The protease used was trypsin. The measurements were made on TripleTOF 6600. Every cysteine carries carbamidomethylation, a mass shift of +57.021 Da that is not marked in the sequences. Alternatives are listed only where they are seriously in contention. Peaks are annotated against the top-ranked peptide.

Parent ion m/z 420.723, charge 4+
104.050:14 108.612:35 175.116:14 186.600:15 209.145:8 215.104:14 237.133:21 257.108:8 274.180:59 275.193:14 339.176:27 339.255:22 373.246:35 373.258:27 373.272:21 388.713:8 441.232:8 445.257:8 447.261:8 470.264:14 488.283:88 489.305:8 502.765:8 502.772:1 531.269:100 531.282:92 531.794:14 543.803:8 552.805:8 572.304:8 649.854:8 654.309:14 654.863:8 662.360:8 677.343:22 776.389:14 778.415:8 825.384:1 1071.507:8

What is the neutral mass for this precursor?
1678.863 Da. Working: subtract the proton mass 1.00728 from the m/z, then multiply by 4.

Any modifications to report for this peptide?
Negative.

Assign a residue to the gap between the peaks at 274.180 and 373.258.
Peak-to-peak difference 99.078; matches valine (V), residue mass 99.068.

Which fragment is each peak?
175.116 -> y1+ +R | 274.180 -> y2+ +V | 373.258 -> y3+ +V | 488.283 -> y4+ +D | 237.133 -> b2+ +HV | 677.343 -> b6+ | 339.176 -> b6++ | 776.389 -> b7+ +V | 388.713 -> b7++ | 445.257 -> b8++ +I | 502.772 -> b9++ +D | 531.282 -> b10++ +G | 654.309 -> b12++ +MD | 470.264 -> y4-H2O+ | 209.145 -> a2+ | 215.104 -> internal DV | 104.050 -> imm. M

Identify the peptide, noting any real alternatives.
* HVVFGHVIDGMDVVR | 99%

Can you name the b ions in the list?
b2, b6, b7, b8, b9, b10 and b12.